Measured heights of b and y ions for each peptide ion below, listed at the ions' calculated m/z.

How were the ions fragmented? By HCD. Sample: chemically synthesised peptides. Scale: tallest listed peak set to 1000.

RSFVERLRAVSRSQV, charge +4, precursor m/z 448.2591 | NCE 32
[118.086,493] y1
[244.140,225] b2
[348.874,521] b8³⁺
[391.209,1000] b3
[444.756,162] b7²⁺
[486.620,150] b12³⁺
[490.277,458] b4
[508.304,275] y9²⁺
[515.630,782] b13³⁺
[516.299,368] y13³⁺
[545.309,830] y14³⁺
[576.310,403] y5
[619.320,263] b5
[675.378,123] y6
[746.416,194] y7

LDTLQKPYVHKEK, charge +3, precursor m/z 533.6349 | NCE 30
[147.113,101] y1
[229.118,373] b2
[271.158,49] y4²⁺
[276.155,72] y2
[330.166,143] b3
[404.250,64] y3
[450.751,86] y7²⁺
[514.798,139] y8²⁺
[541.309,146] y4
[578.827,178] y9²⁺
[635.369,224] y10²⁺
[640.378,56] y5
[685.893,1000] y11²⁺
[726.896,44] b12²⁺
[743.407,859] y12²⁺
[900.494,457] y7
[1028.589,83] y8
[1156.647,31] y9

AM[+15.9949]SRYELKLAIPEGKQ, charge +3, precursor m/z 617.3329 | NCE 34
[147.076,276] y1
[219.080,22] b2
[275.171,78] y2
[279.648,82] y5²⁺
[306.112,4] b3
[313.142,4] b5²⁺
[332.193,203] y3
[336.190,8] y6²⁺
[377.663,26] b6²⁺
[434.205,11] b7²⁺
[461.235,44] y4
[462.213,25] b4
[492.298,15] y9²⁺
[498.253,51] b8²⁺
[548.840,5] y10²⁺
[554.795,194] b9²⁺
[558.288,1000] y5
[590.313,228] b10²⁺
[625.276,12] b5
[646.855,37] b11²⁺
[671.372,114] y6
[742.409,77] y7
[754.319,238] b6
[759.903,7] b13²⁺
[788.414,8] b14²⁺
[852.461,13] b15²⁺
[855.493,51] y8
[867.403,318] b7
[995.498,96] b8
[1108.582,17] b9
[1179.619,35] b10
[1292.703,44] b11

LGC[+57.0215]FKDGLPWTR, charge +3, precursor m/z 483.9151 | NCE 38
[171.113,80] b2
[175.119,201] y1
[276.167,239] y2
[280.153,299] y4²⁺
[331.143,126] b3
[446.223,8] b8²⁺
[462.246,482] y3
[486.767,22] y8²⁺
[559.299,1000] y4
[560.301,240] y9²⁺
[606.307,19] b5
[640.316,13] y10²⁺
[668.827,26] y11²⁺
[672.383,25] y5
[721.334,19] b6
[729.404,223] y6
[778.355,85] b7
[844.431,233] y7
[891.439,15] b8
[972.526,85] y8
[1119.595,54] y9

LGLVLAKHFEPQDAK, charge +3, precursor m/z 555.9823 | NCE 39
[147.113,754] y1
[171.113,600] b2
[218.150,748] y2
[231.121,399] y4²⁺
[284.197,354] b3
[333.177,272] y3
[383.265,100] b4
[461.235,63] y4
[486.233,467] y8²⁺
[550.280,153] y9²⁺
[558.288,1000] y5
[585.799,133] y10²⁺
[642.341,281] y11²⁺
[687.331,159] y6
[691.875,133] y12²⁺
[776.928,85] y14²⁺
[834.399,293] y7
[971.458,372] y8
[1099.553,109] y9
[1170.590,111] y10

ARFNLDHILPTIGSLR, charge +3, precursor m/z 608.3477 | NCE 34
[175.119,65] y1
[288.203,14] y2
[359.188,15] b6²⁺
[372.224,107] y7²⁺
[375.235,5] y3
[427.717,1000] b7²⁺
[432.257,78] y4
[484.259,203] b8²⁺
[489.257,16] b4
[540.801,59] b9²⁺
[545.341,73] y5
[553.838,6] y10²⁺
[602.341,36] b5
[611.351,5] y11²⁺
[646.388,100] y6
[717.368,560] b6
[743.441,996] y7
[798.449,6] y14²⁺
[854.427,328] b7
[856.525,305] y8
[967.511,37] b8
[969.609,53] y9
[1080.595,33] b9